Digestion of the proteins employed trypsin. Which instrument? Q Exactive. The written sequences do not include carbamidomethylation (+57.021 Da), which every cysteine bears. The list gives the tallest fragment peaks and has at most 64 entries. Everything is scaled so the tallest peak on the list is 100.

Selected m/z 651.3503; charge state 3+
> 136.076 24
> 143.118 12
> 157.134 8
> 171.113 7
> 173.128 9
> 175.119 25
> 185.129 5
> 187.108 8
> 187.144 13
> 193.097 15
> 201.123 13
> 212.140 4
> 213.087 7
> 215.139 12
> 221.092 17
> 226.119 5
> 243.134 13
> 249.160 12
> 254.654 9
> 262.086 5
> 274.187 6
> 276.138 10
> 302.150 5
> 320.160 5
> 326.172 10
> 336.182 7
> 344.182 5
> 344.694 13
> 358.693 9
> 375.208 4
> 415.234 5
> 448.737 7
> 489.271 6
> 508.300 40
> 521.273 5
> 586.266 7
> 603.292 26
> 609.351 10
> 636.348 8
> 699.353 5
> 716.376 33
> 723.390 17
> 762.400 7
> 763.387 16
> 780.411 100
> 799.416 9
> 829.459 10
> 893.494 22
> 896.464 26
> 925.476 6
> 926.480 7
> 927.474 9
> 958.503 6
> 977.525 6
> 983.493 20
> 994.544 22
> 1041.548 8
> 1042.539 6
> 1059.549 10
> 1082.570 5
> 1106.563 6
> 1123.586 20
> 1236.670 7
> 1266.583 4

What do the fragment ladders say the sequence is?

The neutral mass calculated from the precursor m/z 651.3503 and charge 3+ is 1951.029 Da.

y ions in order from the C-terminus, measured from water plus a proton (19.018):
y1 175.119: +156.101 = R
y2 274.187: +99.068 = V
y4 508.300: +234.113 = a gap that may be A + Y, or F + S, or H + P (this step gives no order)
y5 609.351: +101.051 = T
y6 723.390: +114.039 = N
y7 780.411: +57.021 = G
y8 893.494: +113.083 = L/I
y9 994.544: +101.050 = T
y10 1123.586: +129.042 = E
y11 1236.670: +113.084 = L/I
What remains between the final y ion and the whole peptide (MH+)? 715.37 = an open gap

b-ion series, N-terminus onward, starting at 1.007 (a proton):
b2 276.138: +275.131 = a gap that may be F + Q, or K + M(+15.99) (this step gives no order)
b3 375.208: +99.070 = V
b5 603.292: +228.084 = a gap that may be M + P, or N + N (this step gives no order)
b6 716.376: +113.084 = L/I
b7 829.459: +113.083 = L/I
b8 958.503: +129.044 = E
b9 1059.549: +101.046 = T

What the steps support is [275.131 Da]V[228.084 Da]LLETLGNT[234.113 Da]VR; they leave the rest open. L = Leu or Ile.

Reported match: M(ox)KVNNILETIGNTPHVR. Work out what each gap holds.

275.131: M(ox)K, 275.130 by calculation
228.084: NN, 228.086 by calculation
234.113: PH, 234.112 by calculation
Whole peptide: calculated 1951.031 Da, measured 1951.029.

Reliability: near certain
Ion assignments: 175.119 = y1, 274.187 = y2, 508.300 = y4, 254.654 = y4^2, 609.351 = y5, 723.390 = y6, 780.411 = y7, 893.494 = y8, 994.544 = y9, 1123.586 = y10, 1236.670 = y11, 276.138 = b2, 375.208 = b3, 603.292 = b5, 302.150 = b5^2, 716.376 = b6, 358.693 = b6^2, 829.459 = b7, 415.234 = b7^2, 958.503 = b8, 1059.549 = b9, 762.400 = y7-18, 763.387 = y7-17, 977.525 = y9-17, 1106.563 = y10-17, 212.140 = b2-64, 586.266 = b5-17, 699.353 = b6-17, 1041.548 = b9-18, 521.273 = b9-18^2, 143.118 = IG-28 internal, 171.113 = IG internal, 187.144 = TI-28 internal, 215.139 = TI internal, 243.134 = LE internal, 326.172 = LET-18 internal, 344.182 = LET internal
Apparently also in the isolation window: GYVSPYFVTNR [z=2] - 221.092 = b2, 320.160 = b3, 636.348 = y5, 896.464 = y7, 983.493 = y8, 1082.570 = y9